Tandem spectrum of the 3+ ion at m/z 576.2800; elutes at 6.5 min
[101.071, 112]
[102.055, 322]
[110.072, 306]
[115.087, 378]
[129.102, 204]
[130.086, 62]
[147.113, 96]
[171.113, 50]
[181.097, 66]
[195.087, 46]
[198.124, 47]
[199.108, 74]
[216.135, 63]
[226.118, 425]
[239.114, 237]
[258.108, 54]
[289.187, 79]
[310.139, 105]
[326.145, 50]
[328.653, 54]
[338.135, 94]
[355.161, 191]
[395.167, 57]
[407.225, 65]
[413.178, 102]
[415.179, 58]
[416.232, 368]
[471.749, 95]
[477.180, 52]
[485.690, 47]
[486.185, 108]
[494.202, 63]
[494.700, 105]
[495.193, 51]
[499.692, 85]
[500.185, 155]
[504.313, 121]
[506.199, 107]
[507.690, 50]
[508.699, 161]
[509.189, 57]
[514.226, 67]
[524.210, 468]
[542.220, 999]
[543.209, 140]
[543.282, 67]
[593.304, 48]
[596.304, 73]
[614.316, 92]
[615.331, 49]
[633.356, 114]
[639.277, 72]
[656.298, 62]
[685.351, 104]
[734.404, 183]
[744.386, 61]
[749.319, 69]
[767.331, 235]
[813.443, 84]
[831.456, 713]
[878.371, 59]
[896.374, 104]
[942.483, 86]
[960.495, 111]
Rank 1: HTSSEPQEPTESKAAK
Posterior probability: 99%
Precursor error: +0.7 ppm | Intensity explained: 75% | Backbone bonds with an ion: 12 of 15 | From protein: Actin-like protein 7A (ACTL7A, Q9Y615) | Protein positions: 46-61 | Taxon: Homo sapiens | Observed mass: 1725.818 Da | Residues whose order the peaks leave open: H1-T2, S12-K13
Marked peaks: 542.220 is b5; 831.456 is y8; 524.210 is b5-H2O; 226.118 is int(PQ); 416.232 is y8(2+); 102.055 is imm(E); 110.072 is imm(H); 239.114 is b2; 767.331 is b7; 129.102 is y1-H2O; 355.161 is int(EPQ); 734.404 is y7; 504.313 is y5; 633.356 is y6; 101.071 is imm(Q); 960.495 is y9; 896.374 is b8; 413.178 is b4; 147.113 is y1; 471.749 is y9-H2O(2+); 614.316 is int(PTESKA); 942.483 is y9-H2O; 813.443 is y8-H2O; 289.187 is y3; 199.108 is int(PT); 639.277 is b6; 749.319 is b7-H2O; 514.226 is a5; 181.097 is int(PT-H2O); 407.225 is y8-H2O(2+); 216.135 is int(SK); 130.086 is y1-NH3; 878.371 is b8-H2O; 415.179 is int(PTES); 395.167 is b4-H2O; 258.108 is int(QE); 171.113 is int(PT-CO); 326.145 is b3; 593.304 is y11(2+); 198.124 is int(PQ-CO)

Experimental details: Taxonomy: Homo sapiens. Recorded for this sample: material: ejaculated spermatozoa. Protease for the digest: trypsin. The fragmentation method was HCD.